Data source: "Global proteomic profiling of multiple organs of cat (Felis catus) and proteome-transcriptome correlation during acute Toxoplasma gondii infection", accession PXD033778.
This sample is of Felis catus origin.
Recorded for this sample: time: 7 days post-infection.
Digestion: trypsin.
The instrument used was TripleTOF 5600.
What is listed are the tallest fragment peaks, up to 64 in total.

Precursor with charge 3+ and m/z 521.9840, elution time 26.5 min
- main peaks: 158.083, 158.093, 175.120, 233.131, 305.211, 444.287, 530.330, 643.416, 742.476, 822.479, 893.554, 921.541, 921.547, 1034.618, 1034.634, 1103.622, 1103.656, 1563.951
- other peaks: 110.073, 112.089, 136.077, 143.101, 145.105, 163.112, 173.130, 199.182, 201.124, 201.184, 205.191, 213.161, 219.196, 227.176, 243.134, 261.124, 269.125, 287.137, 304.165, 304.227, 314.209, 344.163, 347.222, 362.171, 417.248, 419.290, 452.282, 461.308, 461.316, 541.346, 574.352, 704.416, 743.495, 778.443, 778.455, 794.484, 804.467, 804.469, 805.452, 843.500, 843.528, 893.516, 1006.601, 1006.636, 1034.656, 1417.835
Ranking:
#1 [+304.2054]-RPYTVILIER (firm)
Chemical formula: C65[13C]7H122N19[15N]O18; Backbone bonds with an ion: 9 of 9; Protein match: Ribosome maturation protein SBDS (SBDS, A0ABI7XM75); Precursor neutral mass: 1562.930 Da; Order taken from the database: none
Annotated peaks:
- precursor+, 1563.951
- y1+, 175.120
- y5+, 643.416
- y4+, 530.330
- a5+, 893.554
- b6+, 1034.634
- b5+, 921.547
- b4+, 822.479
- y6+, 742.476
- internal PY-CO, 233.131
- y1-NH3+, 158.093
- y9+, 1103.656
- cleaved tag, 305.211
- internal IL-CO, 199.182
- y3+, 417.248
- y7+, 843.528
- a4+, 794.484
- internal IL, 227.176
- a6+, 1006.636
- y2-NH3+, 287.137
- imm R-NH3, 112.089
- b1+, 461.316
- imm Y, 136.077
- internal PYT, 362.171
- internal PY, 261.124
- y8+, 1006.601
- internal PYT-H2O, 344.163
- y2+, 304.165
- b7++, 574.352
- b3-NH3+, 704.416
- b4-NH3+, 805.452
- b2-NH3+, 541.346
- internal IE, 243.134
- b4-H2O+, 804.467
- internal TV, 201.124
- internal VI, 213.161
- internal TVI, 314.209
- internal TV-CO, 173.130